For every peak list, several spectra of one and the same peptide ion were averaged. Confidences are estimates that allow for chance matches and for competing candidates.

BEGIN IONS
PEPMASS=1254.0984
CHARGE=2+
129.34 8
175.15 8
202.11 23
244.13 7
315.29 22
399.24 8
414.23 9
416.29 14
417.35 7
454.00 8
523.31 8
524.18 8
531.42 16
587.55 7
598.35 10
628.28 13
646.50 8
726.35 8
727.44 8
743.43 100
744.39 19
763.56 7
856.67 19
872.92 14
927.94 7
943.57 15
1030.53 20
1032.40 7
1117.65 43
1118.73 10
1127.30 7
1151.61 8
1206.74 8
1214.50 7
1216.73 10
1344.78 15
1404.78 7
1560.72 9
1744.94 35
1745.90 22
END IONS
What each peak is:
* 175.15 = y1
* 202.11 = b2
* 315.29 = b3
* 399.24 = y3-NH3
* 414.23 = b4
* 416.29 = y3
* 531.42 = y4
* 598.35 = b6-H2O
* 646.50 = y5
* 726.35 = y6-NH3
* 743.43 = y6
* 744.39 = y6 isotope
* 763.56 = b7
* 856.67 = y7
* 872.92 = y16++
* 943.57 = y8
* 1030.53 = y9
* 1117.65 = y10
* 1118.73 = y10 isotope
* 1216.73 = y11
* 1344.78 = y12
* 1560.72 = y14
* 1744.94 = y16
* 1745.90 = y16 isotope
Sequences that fit:
1. SNIVSDFPSSEQVSSSIPDDQLR	99%
Calculated mass: 2506.1823 Da
Backbone bonds with an ion: 16 of 22
Order taken from the database: S1-N2, S5-F7, P8-S9, S10-E11, Q21-L22

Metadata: This sample is of Zea mays origin. Fragment ions were generated by HCD. Fragment tolerance: 0.5 m/z.